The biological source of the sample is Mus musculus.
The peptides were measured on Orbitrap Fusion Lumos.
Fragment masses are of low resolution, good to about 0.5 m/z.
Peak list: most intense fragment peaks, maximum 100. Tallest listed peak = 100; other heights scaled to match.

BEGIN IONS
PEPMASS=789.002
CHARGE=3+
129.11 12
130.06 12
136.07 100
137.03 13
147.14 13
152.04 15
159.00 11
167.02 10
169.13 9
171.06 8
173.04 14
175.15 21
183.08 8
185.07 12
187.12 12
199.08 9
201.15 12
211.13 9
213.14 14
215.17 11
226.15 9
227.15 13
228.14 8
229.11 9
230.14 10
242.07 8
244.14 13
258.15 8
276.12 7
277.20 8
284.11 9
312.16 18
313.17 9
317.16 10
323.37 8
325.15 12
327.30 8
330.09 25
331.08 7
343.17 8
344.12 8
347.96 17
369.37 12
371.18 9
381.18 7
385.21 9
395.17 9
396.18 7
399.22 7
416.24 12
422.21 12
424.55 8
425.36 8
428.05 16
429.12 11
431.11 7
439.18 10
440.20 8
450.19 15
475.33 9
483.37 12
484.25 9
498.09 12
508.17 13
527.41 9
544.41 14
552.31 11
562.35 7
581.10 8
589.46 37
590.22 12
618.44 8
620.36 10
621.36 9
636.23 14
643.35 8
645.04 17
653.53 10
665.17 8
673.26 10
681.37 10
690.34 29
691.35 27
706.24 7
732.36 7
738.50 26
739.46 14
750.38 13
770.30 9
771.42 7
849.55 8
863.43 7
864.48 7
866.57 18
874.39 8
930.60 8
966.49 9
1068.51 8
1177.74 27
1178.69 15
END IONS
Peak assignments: 589.46 = y11(2+) | 1177.74 = y11 | 738.50 = y7 | 175.15 = y1 | 866.57 = y8 | 312.16 = b3 | 1178.69 = y11 iso1 | 544.41 = y5 | 739.46 = y7 iso1 | 750.38 = b13(2+) | 483.37 = y9(2+) | 416.24 = y4 | 317.16 = y3 | 681.37 = y6 | 199.08 = b2 | 527.41 = y5-NH3 | 643.35 = b11(2+) | 849.55 = y8-NH3 | 381.18 = b4-H3PO4
Peptide: (pyro)-QSLS(ph)S(ph)ADNLEPDVQGHQVAAR (90%); alternatively (pyro)-QS(ph)LSS(ph)ADNLEPDVQGHQVAAR (5%)
Modifications: cyclisation to pyroglutamate on the N-terminus, phosphorylation on S4 and phosphorylation on S5
Molecular formula: C91H147N29O41P2
Calculated monoisotopic mass: 2363.9784 Da
Taxon: Mus musculus
Order taken from the database: Q1-S2, S4-E10